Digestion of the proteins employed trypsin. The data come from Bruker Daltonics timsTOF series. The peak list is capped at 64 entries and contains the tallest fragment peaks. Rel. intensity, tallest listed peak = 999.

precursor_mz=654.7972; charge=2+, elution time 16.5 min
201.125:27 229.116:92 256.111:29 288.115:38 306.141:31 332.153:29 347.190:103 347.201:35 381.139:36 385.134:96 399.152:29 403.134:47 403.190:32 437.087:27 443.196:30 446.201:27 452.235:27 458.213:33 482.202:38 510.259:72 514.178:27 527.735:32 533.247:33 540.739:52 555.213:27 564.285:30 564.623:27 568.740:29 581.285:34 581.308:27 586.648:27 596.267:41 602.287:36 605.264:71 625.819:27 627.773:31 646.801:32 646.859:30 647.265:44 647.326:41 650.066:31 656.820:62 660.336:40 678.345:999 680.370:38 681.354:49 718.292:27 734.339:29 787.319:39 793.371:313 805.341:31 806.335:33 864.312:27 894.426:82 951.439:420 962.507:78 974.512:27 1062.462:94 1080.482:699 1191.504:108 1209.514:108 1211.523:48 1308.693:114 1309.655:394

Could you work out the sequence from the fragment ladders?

For precursor m/z 654.7972 and charge 2+: neutral mass 1307.580 Da.

y-ion series, C-terminus onward, starting at 19.018 (water plus a proton):
y? 347.190: +328.172 = an unresolved gap
y? 510.259: +163.069 = Y
y? 581.285: +71.026 = A
y? 678.345: +97.060 = P
y? 793.371: +115.026 = D
y? 894.426: +101.055 = T
y? 951.439: +57.013 = G
y? 1080.482: +129.043 = E
y? 1209.514: +129.032 = E
From the last y ion up to MH+: 99.07 = V

Reading, N- to C-terminus: VEEGTDPAY[328.172] (unresolved stretches are given as masses).

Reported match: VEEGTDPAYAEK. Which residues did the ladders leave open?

328.172: AEK, 328.175 by calculation
Calculated mass 1307.588 Da; observed 1307.580 Da.

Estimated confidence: 99%
Marked peaks:
- y3 +AEK, 347.190
- y4 +Y, 510.259
- y5 +A, 581.285
- y6 +P, 678.345
- y7 +D, 793.371
- y8 +T, 894.426
- y9 +G, 951.439
- y10 +E, 1080.482
- y10^2, 540.739
- y11 +E, 1209.514
- y11^2, 605.264
- b2 +VE, 229.116
- y6-18, 660.336
- y10-18, 1062.462
- y11-18, 1191.504
- y11-18^2, 596.267
- a2, 201.125
- EGT internal, 288.115
- AYA internal, 306.141